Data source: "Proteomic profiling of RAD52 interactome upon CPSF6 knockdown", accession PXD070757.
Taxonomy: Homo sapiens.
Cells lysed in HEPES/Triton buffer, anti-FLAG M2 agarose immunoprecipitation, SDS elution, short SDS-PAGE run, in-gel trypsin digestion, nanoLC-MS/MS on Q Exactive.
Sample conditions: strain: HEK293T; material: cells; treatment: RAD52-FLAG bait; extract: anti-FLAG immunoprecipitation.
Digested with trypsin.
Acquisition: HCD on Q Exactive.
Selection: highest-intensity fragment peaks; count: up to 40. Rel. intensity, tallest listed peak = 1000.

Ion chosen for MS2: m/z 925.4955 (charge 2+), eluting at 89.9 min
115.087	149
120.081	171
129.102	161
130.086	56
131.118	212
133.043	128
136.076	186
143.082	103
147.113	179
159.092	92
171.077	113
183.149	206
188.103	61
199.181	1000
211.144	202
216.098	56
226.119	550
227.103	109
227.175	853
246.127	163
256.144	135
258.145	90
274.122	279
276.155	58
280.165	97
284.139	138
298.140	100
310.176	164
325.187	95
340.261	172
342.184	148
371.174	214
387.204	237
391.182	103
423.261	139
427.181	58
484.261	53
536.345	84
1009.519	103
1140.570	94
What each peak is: 147.11 = y1+ | 276.16 = y2+ | 391.18 = y3+ | 1009.52 = y9+ | 1140.57 = y10+ | 227.18 = b2+ | 340.26 = b3+ | 129.10 = y1-H2O+ | 130.09 = y1-NH3+ | 258.15 = y2-H2O+ | 199.18 = a2+ | 274.12 = int. MAA | 342.18 = int. PLM | 371.17 = int. LC[Carbamidomethyl]P | 387.20 = int. ILC[Carbamidomethyl] | 484.26 = int. ILC[Carbamidomethyl]P | 133.04 = imm. C(cam) | 136.08 = imm. Y
Peptide call: LILC[Carbamidomethyl]PLMAAVTYIDEK
P(correct): 90%
Modifications: carbamidomethylation on C4
Elemental formula: C84H140N18O24S2
Calculated monoisotopic mass: 1848.9729 Da
Precursor error: +1.9 ppm
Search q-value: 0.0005
Protein match: Serine/threonine-protein kinase PLK1 (PLK1, P53350)
Species: Homo sapiens
Order not shown by the fragments: C4-L6, A8-I13